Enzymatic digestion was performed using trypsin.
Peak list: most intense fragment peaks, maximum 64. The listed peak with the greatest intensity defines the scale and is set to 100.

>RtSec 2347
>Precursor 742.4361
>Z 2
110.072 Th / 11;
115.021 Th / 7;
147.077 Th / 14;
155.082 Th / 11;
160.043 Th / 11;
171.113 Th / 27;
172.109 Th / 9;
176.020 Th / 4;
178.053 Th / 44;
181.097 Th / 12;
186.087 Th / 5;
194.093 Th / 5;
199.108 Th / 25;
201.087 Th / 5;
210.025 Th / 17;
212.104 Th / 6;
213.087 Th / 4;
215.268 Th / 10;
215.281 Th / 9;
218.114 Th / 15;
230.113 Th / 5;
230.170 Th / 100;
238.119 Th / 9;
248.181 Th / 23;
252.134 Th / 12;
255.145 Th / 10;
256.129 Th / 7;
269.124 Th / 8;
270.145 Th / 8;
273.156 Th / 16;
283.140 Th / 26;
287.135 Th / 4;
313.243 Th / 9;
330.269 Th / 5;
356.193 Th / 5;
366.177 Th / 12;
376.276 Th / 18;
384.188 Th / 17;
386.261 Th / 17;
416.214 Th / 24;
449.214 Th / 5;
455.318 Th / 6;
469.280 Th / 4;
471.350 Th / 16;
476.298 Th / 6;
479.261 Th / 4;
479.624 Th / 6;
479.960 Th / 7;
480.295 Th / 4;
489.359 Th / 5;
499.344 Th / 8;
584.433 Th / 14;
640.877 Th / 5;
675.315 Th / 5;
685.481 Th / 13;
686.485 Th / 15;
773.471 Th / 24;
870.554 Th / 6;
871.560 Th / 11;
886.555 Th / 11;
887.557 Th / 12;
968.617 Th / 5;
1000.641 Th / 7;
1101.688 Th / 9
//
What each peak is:
147.077  y1
171.113  a2
181.097  b2-H2O
199.108  b2
201.087  y2-NH3
218.114  y2
230.170  tag ion
238.119  b3-H2O
252.134  int(PTA-H2O)
256.129  b3
269.124  int(GQT-H2O)
270.145  int(PTA)
283.140  int(PGQ)
287.135  int(GQT)
356.193  a4
366.177  b4-H2O
384.188  b4
416.214  y4
584.433  int(LLK[TMT6plex])
685.481  int(TLLK[TMT6plex])
773.471  y5
886.555  y6
Leading candidate: TPGQTLLK[TMT6plex]PTAQ (0.99)
Modified residues: a TMT 6/10/11-plex tag on K8; Calculated mass: 1482.8609 Da; Mass error: -2.2 ppm; Share of listed intensity explained: 49%; Backbone bonds with an ion: 8 of 11; Order not fixed by the main ion series: T1-P2, T5-L6, P9-T10